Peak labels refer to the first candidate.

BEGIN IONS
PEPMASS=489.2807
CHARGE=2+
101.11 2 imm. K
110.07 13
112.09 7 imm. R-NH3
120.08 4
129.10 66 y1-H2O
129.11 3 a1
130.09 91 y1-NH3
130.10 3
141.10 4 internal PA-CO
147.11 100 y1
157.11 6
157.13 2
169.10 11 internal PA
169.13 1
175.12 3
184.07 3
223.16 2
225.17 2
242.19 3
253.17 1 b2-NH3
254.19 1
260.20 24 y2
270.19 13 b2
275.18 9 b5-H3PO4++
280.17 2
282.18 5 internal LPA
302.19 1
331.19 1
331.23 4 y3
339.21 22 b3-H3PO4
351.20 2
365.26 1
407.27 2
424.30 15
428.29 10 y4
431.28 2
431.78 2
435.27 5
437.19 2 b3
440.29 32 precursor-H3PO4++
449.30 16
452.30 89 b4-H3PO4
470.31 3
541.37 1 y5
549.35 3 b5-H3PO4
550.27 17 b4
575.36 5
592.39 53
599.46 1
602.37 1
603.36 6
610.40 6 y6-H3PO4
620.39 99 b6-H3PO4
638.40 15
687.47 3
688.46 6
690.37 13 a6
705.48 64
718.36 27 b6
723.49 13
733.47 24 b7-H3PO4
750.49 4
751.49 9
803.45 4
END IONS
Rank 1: RLS[Phospho]LPAIK
Estimated probability: 0.99
Other candidates: none found
Modified residues: phosphorylation on S3; Mass error: -0.2 ppm; Bonds covered: 6 of 7; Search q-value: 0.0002

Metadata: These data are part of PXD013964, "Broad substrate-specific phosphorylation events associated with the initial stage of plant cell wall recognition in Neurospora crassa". The biological material was derived from Neurospora crassa. Conditions of this sample: strain: FGSC 2489; genotype: wild type; medium: Vogel's salts, pre-grown on 2% sucrose; treatment: D-galacturonic acid + L-rhamnose; dose: 1 mM each; time: 2 minute; extract: IMAC phosphopeptide enrichment. The enzyme used for digestion was trypsin. Source instrument: Q Exactive.